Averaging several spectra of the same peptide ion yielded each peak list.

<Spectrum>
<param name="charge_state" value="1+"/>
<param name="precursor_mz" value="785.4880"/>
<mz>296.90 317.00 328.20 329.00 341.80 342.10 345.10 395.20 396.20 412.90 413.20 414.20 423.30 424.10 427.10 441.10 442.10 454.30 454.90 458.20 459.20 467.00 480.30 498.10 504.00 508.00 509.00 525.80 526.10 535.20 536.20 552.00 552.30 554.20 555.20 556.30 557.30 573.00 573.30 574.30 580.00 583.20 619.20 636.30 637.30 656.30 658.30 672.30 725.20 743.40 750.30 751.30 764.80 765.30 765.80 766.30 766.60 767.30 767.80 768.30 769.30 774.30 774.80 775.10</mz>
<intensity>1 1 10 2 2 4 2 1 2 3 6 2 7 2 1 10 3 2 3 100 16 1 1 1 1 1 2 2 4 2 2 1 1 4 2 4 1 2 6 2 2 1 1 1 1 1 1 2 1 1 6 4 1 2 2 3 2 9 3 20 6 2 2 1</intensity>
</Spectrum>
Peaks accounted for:
* 458.20 = y4
* 441.10 = b4
* 328.20 = b3 or y3-NH3
* 767.30 = precursor-H2O
* 768.30 = precursor-NH3
* 442.10 = b4 M+1
* 459.20 = y4 M+1
Hits:
1. LVDLIGR, probable, 95%
Monoisotopic mass: 784.4807 Da | Explained intensity: 56% | Species: Escherichia coli | Order not shown by the fragments: L1-D3, I5-R7

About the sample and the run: Organism of origin: Escherichia coli. Dissociation method: CID. Fragments were measured at unit resolution, so match them within 0.5 m/z.